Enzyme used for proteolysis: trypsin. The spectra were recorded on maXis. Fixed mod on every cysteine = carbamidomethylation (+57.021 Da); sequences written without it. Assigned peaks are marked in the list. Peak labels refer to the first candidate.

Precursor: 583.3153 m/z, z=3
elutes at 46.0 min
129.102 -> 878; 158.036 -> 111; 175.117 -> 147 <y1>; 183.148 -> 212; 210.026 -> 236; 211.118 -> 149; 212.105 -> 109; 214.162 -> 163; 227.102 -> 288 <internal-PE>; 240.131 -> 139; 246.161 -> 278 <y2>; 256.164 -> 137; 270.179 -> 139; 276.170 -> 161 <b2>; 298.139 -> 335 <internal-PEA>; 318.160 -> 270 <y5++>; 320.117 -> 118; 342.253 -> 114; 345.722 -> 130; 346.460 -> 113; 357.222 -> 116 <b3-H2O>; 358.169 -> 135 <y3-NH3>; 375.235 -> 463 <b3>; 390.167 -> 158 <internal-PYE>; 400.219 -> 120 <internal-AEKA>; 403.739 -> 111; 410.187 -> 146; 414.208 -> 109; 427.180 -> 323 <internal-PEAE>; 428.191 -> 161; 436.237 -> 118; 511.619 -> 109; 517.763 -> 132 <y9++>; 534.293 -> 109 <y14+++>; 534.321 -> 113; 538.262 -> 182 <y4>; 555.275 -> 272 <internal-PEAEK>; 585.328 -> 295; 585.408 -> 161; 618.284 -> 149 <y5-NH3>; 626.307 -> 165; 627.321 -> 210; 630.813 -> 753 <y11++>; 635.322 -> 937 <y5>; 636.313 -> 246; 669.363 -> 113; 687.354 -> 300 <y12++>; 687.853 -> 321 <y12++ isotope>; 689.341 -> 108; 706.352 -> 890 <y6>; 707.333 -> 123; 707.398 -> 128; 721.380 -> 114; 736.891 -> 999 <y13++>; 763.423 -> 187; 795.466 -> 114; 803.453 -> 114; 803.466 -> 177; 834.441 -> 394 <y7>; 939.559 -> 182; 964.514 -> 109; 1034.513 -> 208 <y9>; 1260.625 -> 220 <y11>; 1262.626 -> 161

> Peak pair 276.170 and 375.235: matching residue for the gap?
Delta = 99.065; match: valine (V) (residue mass 99.068).

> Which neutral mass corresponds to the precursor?
1746.924 Da, obtained as 3 × (m/z − 1.00728).

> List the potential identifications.
FKVLPEAEKAPYEAR
Conf.: high, 99%